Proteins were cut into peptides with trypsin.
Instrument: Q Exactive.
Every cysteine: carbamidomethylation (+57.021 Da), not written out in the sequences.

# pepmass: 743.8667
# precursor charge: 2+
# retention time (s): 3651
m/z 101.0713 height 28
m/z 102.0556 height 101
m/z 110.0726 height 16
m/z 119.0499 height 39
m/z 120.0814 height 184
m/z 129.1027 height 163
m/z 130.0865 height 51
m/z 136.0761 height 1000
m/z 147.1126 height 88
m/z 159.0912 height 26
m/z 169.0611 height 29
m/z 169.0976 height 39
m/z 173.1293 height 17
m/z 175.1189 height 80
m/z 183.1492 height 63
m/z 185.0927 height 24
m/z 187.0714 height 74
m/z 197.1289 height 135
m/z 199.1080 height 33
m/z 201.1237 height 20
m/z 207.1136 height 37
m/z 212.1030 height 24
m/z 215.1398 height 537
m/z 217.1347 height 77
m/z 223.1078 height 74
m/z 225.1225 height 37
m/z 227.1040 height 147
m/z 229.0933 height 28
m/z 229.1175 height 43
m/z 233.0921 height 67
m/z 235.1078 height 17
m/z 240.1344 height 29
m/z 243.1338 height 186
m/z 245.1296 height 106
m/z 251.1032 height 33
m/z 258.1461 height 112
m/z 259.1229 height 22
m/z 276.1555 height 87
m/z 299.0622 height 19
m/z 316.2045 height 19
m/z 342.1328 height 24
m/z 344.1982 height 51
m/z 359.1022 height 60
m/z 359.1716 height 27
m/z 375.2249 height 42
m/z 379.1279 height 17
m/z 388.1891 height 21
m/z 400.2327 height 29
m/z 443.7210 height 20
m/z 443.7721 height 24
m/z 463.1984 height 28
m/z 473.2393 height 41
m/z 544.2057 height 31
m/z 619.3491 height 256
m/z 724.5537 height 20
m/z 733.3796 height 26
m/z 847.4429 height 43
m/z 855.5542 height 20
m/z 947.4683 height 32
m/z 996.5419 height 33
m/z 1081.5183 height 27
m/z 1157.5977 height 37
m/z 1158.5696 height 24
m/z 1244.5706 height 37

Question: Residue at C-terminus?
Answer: It is lysine (K).

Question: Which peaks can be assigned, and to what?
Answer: 147.1126 y1, 276.1555 y2, 375.2249 y3, 619.3491 y5, 733.3796 y6, 847.4429 y7, 1081.5183 y9, 1244.5706 y10, 243.1338 b2, 129.1027 y1-H2O, 130.0865 y1-NH3, 258.1461 y2-H2O, 225.1225 b2-H2O, 388.1891 b3-H2O, 102.0556 a1, 215.1398 a2, 201.1237 VE-CO internal, 207.1136 SF-CO internal, 212.1030 NP internal, 217.1347 PF-CO internal, 223.1078 YS-CO internal, 229.0933 NN internal, 229.1175 VE internal, 233.0921 YS-H2O internal, 235.1078 SF internal, 245.1296 PF internal, 251.1032 YS internal, 344.1982 PFV internal, 359.1716 NPF internal, 473.2393 PFVE internal, 120.0814 imm(F), 136.0761 imm(Y)

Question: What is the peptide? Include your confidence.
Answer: ELYSFNNPFVEK, probability 0.99

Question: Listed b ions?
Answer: b2.

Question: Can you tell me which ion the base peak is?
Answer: m/z 136.0761 is imm(Y): the immonium ion of tyrosine.

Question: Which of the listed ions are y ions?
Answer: y1, y2, y3, y5, y6, y7, y9 and y10.